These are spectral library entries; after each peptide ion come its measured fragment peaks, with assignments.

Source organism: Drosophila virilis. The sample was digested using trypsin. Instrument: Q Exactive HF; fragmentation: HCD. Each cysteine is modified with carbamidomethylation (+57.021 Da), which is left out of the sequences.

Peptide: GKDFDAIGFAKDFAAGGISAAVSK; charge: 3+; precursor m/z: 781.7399
164.243 : 9 / 169.097 : 11 "b2-17" / 170.335 : 7 / 186.124 : 72 "b2" / 200.139 : 12 "int(AK)" / 210.027 : 12 / 216.135 : 11 "y2-18" / 218.062 : 8 /
220.925 : 8 / 227.640 : 10 / 234.145 : 65 "y2" / 235.108 : 16 "int(DF-28)" / 244.128 : 10 "int(KD)" / 257.032 : 14 / 263.104 : 11 "int(DF)" / 273.785 : 9 /
276.136 : 11 "int(GFA)" / 283.140 : 18 "b3-18" / 301.151 : 44 "b3" / 303.425 : 100 / 333.214 : 17 "y3" / 334.140 : 14 "int(FDA)" / 346.580 : 8 / 378.130 : 19 "int(DFD)" /
386.208 : 11 / 404.252 : 12 "y4" / 420.227 : 10 / 449.166 : 18 "int(DFDA)" / 562.322 : 37 "y6" / 563.248 : 42 "b5" / 633.309 : 17 "b12^2" / 634.286 : 15 "b6" /
661.870 : 10 / 692.842 : 14 / 719.378 : 15 "a7" / 732.430 : 33 "y8" / 747.368 : 33 "b7" / 789.447 : 95 "y9" / 798.920 : 20 "y17^2" / 804.382 : 12 "b8" /
834.900 : 13 "b17^2" / 860.482 : 92 "y10" / 885.411 : 10 / 890.989 : 19 "y19^2" / 891.468 : 15 / 911.816 : 11 / 931.527 : 69 "y11" / 1022.028 : 15 "y21^2" /
1022.505 : 15 "b10" / 1044.331 : 10 / 1070.362 : 11 / 1078.592 : 36 "y12" / 1079.550 : 36 "y22^2" / 1193.613 : 39 "y13" / 1596.847 : 13 "y17"
Reliability: 0.99

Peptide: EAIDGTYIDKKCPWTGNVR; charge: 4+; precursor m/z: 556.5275
155.082 : 33 / 157.134 : 18 "int(AI-28)" / 163.025 : 4 / 169.098 : 13 / 173.093 : 27 "a2" / 175.119 : 15 "y1" / 178.054 : 10 / 183.077 : 24 "b2-18" /
185.129 : 4 "int(AI)" / 185.165 : 4 / 194.031 : 9 / 201.088 : 11 "b2" / 201.124 : 10 "int(ID-28)" / 210.026 : 28 / 210.088 : 5 / 222.008 : 5 /
225.062 : 16 / 226.119 : 10 / 228.098 : 16 / 229.119 : 13 "int(ID)" / 237.124 : 13 / 244.130 : 11 "int(DK)" / 244.166 : 24 / 246.110 : 9 /
249.161 : 13 / 256.093 : 20 "int(DGT-18)" / 256.144 : 4 "int(PW-28)" / 268.165 : 15 / 274.103 : 25 "int(DGT)" / 282.182 : 9 / 284.140 : 9 "int(PW)" / 296.161 : 4 "b3-18" /
303.434 : 20 / 304.131 : 11 / 341.184 : 4 / 388.225 : 4 "y3" / 391.162 : 4 / 415.218 : 27 "y7^2" / 419.157 : 15 / 445.252 : 38 "y4" /
446.250 : 5 / 464.266 : 19 / 494.302 : 9 / 495.236 : 5 "y8^2" / 529.819 : 16 / 532.254 : 14 "int(DKKC)" / 533.266 : 14 / 546.298 : 95 "y5" /
546.614 : 15 / 550.303 : 5 / 559.299 : 15 / 567.818 : 4 / 579.967 : 9 "y14^3" / 580.293 : 4 / 587.333 : 30 / 592.971 : 4 /
593.301 : 8 / 598.972 : 25 "y15^3" / 623.332 : 46 "y10^2" / 625.973 : 4 / 631.306 : 22 / 636.866 : 16 / 637.306 : 38 "y16^3" / 637.648 : 28 /
645.339 : 8 / 646.353 : 10 / 657.337 : 4 / 659.381 : 15 / 668.825 : 5 / 672.681 : 18 / 673.358 : 4 / 680.845 : 35 "y11^2" /
687.365 : 13 / 702.385 : 8 / 710.378 : 5 / 728.388 : 5 "y12-18^2" / 728.886 : 9 / 732.380 : 28 "y6" / 737.385 : 41 "y12^2" / 759.438 : 16 /
787.480 : 13 / 788.471 : 4 / 808.400 : 4 / 811.421 : 4 "y7-18" / 818.919 : 38 "y13^2" / 822.453 : 4 / 829.433 : 100 "y7" / 854.472 : 4 /
867.475 : 8 / 869.942 : 4 / 897.960 : 9 "y15^2" / 898.452 : 11 / 903.459 : 5 / 927.529 : 5 / 928.505 : 4 / 955.462 : 22 "y16^2" /
989.463 : 42 "y8" / 1117.558 : 21 "y9" / 1245.639 : 4 "y10" / 1361.684 : 3
Reliability: 0.99

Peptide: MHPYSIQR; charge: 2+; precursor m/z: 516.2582
72.082 : 3 / 84.081 : 8 / 85.011 : 8 / 86.097 : 4 "imm L/I" / 92.017 : 4 / 96.330 : 3 / 104.053 : 2 "imm M" / 108.751 : 2 /
110.072 : 21 "imm H" / 114.814 : 2 / 118.999 : 3 / 129.103 : 13 / 136.076 : 3 "imm Y" / 148.087 : 3 / 156.078 : 3 / 166.061 : 20 /
175.119 : 9 "y1" / 176.020 : 2 / 196.091 : 10 / 201.123 : 2 "int(SI)" / 205.035 : 2 / 210.025 : 4 / 210.654 : 2 / 221.103 : 4 /
227.176 : 2 / 230.078 : 2 / 241.112 : 16 "a2" / 252.080 : 26 / 265.960 : 3 / 269.106 : 75 "b2" / 269.958 : 2 / 286.151 : 3 "y2-17" /
303.419 : 11 / 348.150 : 3 "b3-18" / 364.496 : 2 / 382.209 : 2 "y6^2" / 407.203 : 4 / 441.734 : 3 "y7-18^2" / 503.298 : 3 "y4" / 504.255 : 2 /
505.291 : 2 / 666.358 : 4 "y5" / 746.375 : 4 / 763.411 : 100 "y6" / 763.570 : 2
Reliability: 0.95